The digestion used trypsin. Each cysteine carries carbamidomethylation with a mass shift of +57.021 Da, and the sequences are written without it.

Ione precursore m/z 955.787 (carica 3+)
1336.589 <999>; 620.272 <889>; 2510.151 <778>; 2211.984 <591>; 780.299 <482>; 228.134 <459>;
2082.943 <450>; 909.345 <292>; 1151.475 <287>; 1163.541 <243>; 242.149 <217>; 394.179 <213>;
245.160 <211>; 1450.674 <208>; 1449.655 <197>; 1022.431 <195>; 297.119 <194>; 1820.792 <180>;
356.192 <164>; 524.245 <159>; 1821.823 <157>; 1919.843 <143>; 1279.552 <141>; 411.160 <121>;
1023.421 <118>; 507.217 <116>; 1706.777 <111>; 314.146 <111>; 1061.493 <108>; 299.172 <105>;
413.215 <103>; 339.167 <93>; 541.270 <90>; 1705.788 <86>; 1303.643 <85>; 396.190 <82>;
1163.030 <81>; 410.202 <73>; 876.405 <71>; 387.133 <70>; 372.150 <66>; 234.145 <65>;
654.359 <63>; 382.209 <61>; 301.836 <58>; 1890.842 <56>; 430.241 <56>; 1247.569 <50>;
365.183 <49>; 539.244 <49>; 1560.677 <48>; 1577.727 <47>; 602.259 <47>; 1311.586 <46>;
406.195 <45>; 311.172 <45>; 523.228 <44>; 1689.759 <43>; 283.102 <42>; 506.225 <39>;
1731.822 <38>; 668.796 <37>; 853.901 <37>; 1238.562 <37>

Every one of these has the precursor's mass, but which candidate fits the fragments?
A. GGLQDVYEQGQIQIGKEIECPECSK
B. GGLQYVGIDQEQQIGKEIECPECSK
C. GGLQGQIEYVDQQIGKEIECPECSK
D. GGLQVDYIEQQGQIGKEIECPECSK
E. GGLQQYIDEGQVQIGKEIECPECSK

It's C: GGLQGQIEYVDQQIGKEIECPECSK. Counting the matched b and y ions gives 16 for A, 17 for B, 23 for C, 17 for D and 17 for E.

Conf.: 99%
Labelled peaks: 228.13 [b3+]; 234.15 [y2+]; 242.15 [int(LQ)]; 299.17 [int(GLQ)]; 314.15 [int(QGQ)]; 339.17 [b4-NH3+]; 356.19 [b4+]; 372.15 [int(DQQ)]; 387.13 [int(ECP)]; 394.18 [y3+]; 396.19 [b5-NH3+]; 406.20 [int(IEY)]; 413.22 [b5+]; 506.23 [int(YVDQ)]; 524.25 [b6-NH3+]; 541.27 [b6+]; 602.26 [y5-H2O+]; 620.27 [y5+]; 654.36 [b7+]; 668.80 [y11++]; 780.30 [y6+]; 909.35 [y7+]; 1022.43 [y8+]; 1151.48 [y9+]; 1163.03 [y19++]; 1163.54 [b21-NH3++]; 1279.55 [y10+]; 1336.59 [y11+]; 1449.66 [y12+]; 1577.73 [y13+]; 1705.79 [y14+]; 1706.78 [y14+ M+1]; 1820.79 [y15+]; 2082.94 [y17+]; 2211.98 [y18+]; 2510.15 [y21+]